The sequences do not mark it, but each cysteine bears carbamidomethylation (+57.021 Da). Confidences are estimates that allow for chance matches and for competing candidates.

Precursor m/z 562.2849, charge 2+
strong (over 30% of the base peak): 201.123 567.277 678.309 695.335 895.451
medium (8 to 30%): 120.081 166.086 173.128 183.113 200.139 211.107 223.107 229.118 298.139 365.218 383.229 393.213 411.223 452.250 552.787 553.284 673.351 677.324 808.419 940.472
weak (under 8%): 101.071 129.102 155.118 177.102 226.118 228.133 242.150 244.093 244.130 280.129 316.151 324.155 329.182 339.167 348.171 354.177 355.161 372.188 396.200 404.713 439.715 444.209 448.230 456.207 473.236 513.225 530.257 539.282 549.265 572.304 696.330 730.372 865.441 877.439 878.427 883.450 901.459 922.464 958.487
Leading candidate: Q(deam)VSLQDKTGF
Posterior probability: 99%
Modified residues: deamidation on Q1
Elemental formula: C49H78N12O18
Monoisotopic mass: 1122.5557 Da
Share of listed intensity explained: 78%
Bonds covered: 8 of 9
Stretches of unproven order: Q1-V2
Fragment assignments: 101.071 (immonium Q) | 120.081 (immonium F) | 166.086 (y1) | 201.123 (a2) | 211.107 (b2-H2O) | 223.107 (y2) | 229.118 (b2) | 242.150 (int LQ) | 244.093 (int QD) | 244.130 (int DK) | 298.139 (b3-H2O) | 316.151 (b3) | 324.155 (y3) | 329.182 (int SLQ) | 339.167 (y6-H2O²⁺) | 348.171 (y6²⁺) | 372.188 (int QDK) | 396.200 (y7-NH3²⁺) | 404.713 (y7²⁺) | 411.223 (b4-H2O) | 439.715 (y8-NH3²⁺) | 444.209 (int SLQD) | 448.230 (y8²⁺) | 452.250 (y4) | 473.236 (int QDKT) | 539.282 (b5-H2O) | 549.265 (y5-H2O) | 553.284 (precursor-H2O²⁺) | 567.277 (y5) | 677.324 (y6-H2O) | 678.309 (y6-NH3) | 695.335 (y6) | 808.419 (y7) | 877.439 (y8-H2O) | 878.427 (y8-NH3) | 883.450 (b8-H2O) | 895.451 (y8) | 901.459 (b8) | 940.472 (b9-H2O) | 958.487 (b9)

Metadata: The biological source of the sample is Homo sapiens. Hypotonic sperm lysis, reduction/alkylation, HCl acid extraction and TCA precipitation of protamines; SDS-PAGE protamine 1/2 bands digested with trypsin, chymotrypsin or elastase; nanoLC C18 30 min gradient, Orbitrap Fusion Lumos data-dependent MS/MS. Sample details: material: sperm; extract: acid-extracted protamines, gel bands of protamine 1 and 2. Proteins were cut into peptides with chymotrypsin. The mass spectrometer was Orbitrap Fusion Lumos.